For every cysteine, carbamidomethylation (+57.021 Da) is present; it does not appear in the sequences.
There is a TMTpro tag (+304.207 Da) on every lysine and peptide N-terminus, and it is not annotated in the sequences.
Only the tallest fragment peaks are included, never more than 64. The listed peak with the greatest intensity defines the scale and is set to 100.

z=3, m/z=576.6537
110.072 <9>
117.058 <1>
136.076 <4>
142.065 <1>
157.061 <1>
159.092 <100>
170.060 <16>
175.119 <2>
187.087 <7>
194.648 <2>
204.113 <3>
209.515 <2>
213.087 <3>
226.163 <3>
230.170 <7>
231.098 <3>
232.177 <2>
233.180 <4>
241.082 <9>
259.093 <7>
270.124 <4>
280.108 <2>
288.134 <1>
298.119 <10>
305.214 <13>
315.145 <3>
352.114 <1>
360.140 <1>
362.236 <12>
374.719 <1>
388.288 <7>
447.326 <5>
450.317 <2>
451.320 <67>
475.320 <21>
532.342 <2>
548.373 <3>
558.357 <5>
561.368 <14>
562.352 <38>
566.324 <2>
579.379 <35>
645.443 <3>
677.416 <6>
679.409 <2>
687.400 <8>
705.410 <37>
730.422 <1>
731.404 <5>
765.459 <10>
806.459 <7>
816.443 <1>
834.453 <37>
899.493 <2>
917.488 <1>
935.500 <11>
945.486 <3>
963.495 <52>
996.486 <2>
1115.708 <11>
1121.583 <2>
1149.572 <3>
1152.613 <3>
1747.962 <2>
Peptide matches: {"GLTEQ[Deamidated]EWQK": 0.99}
Calculated mass: 1726.9387 Da; Mass error: +0.3 ppm; Cleavages seen: 7 of 8; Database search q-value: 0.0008; Precursor neutral mass: 1726.939 Da; Stretches of unproven order: T3-E4
Marked peaks:
110.072 <9> [?]
117.058 <1> [?]
136.076 <4> [?]
142.065 <1> [?]
157.061 <1> [?]
159.092 <100> [immonium W]
170.060 <16> [?]
175.119 <2> [?]
187.087 <7> [?]
194.648 <2> [?]
204.113 <3> [?]
209.515 <2> [?]
213.087 <3> [internal TE-H2O]
226.163 <3> [y1++]
230.170 <7> [?]
231.098 <3> [internal TE]
232.177 <2> [?]
233.180 <4> [?]
241.082 <9> [internal EQ[Deamidated]-H2O]
259.093 <7> [internal EQ[Deamidated]]
270.124 <4> [?]
280.108 <2> [?]
288.134 <1> [?]
298.119 <10> [?]
305.214 <13> [cleaved tag]
315.145 <3> [internal WQ]
352.114 <1> [?]
360.140 <1> [internal TEQ[Deamidated]]
362.236 <12> [b1]
374.719 <1> [y3-NH3++]
388.288 <7> [?]
447.326 <5> [a2]
450.317 <2> [?]
451.320 <67> [y1]
475.320 <21> [b2]
532.342 <2> [?]
548.373 <3> [a3]
558.357 <5> [b3-H2O]
561.368 <14> [y2-H2O]
562.352 <38> [y2-NH3]
566.324 <2> [?]
579.379 <35> [y2]
645.443 <3> [?]
677.416 <6> [a4]
679.409 <2> [?]
687.400 <8> [b4-H2O]
705.410 <37> [b4]
730.422 <1> [?]
731.404 <5> [?]
765.459 <10> [y3]
806.459 <7> [a5]
816.443 <1> [b5-H2O]
834.453 <37> [b5]
899.493 <2> [?]
917.488 <1> [?]
935.500 <11> [a6]
945.486 <3> [b6-H2O]
963.495 <52> [b6]
996.486 <2> [?]
1115.708 <11> [?]
1121.583 <2> [a7]
1149.572 <3> [b7]
1152.613 <3> [?]
1747.962 <2> [?]

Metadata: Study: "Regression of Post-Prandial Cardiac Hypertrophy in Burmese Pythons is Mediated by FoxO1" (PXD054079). Origin (species): Python bivittatus. Sample details: material: heart ventricle tissue; mixed: pooled feeding timepoints (TMT multiplex). Proteins were cut into peptides with trypsin. Data were collected on Q Exactive HF-X. Fragments with a clear isotope pattern were recalculated as singly charged ions.